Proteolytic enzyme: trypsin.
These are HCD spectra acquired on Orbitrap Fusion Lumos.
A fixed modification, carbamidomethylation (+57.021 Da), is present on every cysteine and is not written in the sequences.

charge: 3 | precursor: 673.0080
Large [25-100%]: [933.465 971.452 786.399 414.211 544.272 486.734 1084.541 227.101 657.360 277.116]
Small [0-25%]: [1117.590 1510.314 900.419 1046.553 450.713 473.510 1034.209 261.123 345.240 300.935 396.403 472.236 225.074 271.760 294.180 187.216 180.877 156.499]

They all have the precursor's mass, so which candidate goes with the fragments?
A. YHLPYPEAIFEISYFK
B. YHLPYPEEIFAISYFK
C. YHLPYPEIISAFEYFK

Option A.

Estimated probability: 99%
Marked peaks:
227.101	int. PE
261.123	int. PY
277.116	int. FE
294.180	y2
414.211	b3
450.713	b7^2+
544.272	y4
657.360	y5
786.399	y6
900.419	b7
933.465	y7
971.452	b8
1046.553	y8
1084.541	b9
1117.590	y9